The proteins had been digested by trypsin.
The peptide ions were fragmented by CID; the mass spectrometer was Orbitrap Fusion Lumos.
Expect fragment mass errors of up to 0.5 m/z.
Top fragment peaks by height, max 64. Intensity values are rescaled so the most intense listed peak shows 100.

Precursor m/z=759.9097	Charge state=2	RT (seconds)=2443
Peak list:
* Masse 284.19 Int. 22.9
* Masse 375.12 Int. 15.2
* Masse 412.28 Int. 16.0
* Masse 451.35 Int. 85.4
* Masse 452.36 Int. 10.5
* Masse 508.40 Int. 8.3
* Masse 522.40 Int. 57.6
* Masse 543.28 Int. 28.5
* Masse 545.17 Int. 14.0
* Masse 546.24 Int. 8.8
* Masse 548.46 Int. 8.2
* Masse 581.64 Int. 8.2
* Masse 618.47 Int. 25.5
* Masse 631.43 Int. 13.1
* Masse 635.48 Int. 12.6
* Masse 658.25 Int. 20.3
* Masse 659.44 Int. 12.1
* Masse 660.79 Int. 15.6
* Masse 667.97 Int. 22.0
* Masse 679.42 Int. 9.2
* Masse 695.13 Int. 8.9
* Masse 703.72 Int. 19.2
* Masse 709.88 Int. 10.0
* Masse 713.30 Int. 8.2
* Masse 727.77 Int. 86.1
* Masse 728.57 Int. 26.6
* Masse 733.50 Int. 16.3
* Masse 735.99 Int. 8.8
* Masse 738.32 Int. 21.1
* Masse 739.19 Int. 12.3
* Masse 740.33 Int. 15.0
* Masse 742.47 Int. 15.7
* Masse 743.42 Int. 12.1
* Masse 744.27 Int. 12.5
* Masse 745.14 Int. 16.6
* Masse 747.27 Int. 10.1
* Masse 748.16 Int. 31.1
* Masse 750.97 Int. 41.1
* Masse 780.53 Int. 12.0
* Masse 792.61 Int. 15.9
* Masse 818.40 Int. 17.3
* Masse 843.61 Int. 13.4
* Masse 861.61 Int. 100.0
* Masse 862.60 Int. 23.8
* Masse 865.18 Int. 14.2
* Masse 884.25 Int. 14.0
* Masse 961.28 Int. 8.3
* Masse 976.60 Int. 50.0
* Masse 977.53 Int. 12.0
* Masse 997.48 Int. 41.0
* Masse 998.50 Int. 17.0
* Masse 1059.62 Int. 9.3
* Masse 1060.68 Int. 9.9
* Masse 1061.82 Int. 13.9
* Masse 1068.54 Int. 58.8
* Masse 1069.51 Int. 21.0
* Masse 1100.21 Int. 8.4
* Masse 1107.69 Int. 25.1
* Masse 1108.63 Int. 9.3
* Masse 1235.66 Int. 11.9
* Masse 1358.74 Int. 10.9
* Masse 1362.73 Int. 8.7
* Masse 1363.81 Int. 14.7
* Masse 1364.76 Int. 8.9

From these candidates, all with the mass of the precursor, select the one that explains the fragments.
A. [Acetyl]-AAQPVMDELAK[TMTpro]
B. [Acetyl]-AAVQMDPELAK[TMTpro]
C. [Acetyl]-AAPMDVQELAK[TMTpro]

B: [Acetyl]-AAVQMDPELAK[TMTpro].

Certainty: almost certain
Peak annotations:
  451.35 y1+
  522.40 y2+
  635.48 y3+
  861.61 y5+
  976.60 y6+
  1107.69 y7+
  1235.66 y8+
  667.97 y9++
  284.19 b3+
  412.28 b4+
  543.28 b5+
  658.25 b6+
  997.48 b9+
  1068.54 b10+
  843.61 y5-H2O+
  738.32 b7-NH3+
  618.47 y3-NH3+ or y8++
  750.97 prec-H2O++
  452.36 y1+ isotope
  739.19 b7-NH3+ isotope
  862.60 y5+ isotope
  977.53 y6+ isotope
  998.50 b9+ isotope
  1069.51 b10+ isotope
  1108.63 y7+ isotope